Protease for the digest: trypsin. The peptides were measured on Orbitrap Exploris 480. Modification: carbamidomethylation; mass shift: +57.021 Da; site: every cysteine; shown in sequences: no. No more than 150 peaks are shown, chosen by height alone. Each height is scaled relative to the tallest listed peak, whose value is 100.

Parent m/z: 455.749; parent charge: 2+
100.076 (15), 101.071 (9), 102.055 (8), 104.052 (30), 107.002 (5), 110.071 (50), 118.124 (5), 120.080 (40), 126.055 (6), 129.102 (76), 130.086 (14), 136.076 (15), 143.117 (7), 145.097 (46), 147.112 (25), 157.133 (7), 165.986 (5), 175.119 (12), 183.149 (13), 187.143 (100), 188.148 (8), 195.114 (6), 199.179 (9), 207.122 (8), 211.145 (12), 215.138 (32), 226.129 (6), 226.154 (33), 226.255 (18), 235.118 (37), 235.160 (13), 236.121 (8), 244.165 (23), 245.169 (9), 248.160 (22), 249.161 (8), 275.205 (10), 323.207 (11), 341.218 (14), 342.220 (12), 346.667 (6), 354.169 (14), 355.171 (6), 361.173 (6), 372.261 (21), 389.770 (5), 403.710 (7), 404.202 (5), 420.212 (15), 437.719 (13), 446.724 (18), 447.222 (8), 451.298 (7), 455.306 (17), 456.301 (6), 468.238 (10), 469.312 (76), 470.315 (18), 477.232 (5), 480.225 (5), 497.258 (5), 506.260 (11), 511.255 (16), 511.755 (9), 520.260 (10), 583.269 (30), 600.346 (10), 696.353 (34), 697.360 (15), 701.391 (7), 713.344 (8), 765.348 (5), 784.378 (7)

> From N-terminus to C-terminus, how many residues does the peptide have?
It has 8 residues.

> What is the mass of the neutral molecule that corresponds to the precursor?
Taking the proton mass 1.00728 off the m/z and then multiplying by 2 gives 909.483 Da.

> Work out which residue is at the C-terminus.
K (lysine).

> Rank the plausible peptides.
TLIYGDTK
Certainty: firm, 98%
Also possible: none close

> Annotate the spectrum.
y1+ (147.112), y2+ (248.160), y5+ (583.269), y6+ (696.353), b2+ (215.138), y1-H2O+ (129.102), y1-NH3+ (130.086), a2+ (187.143), immonium Y (136.076), a2+ isotope (188.148), y2+ isotope (249.161), y6+ isotope (697.360)

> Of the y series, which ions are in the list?
y1, y2, y5 and y6.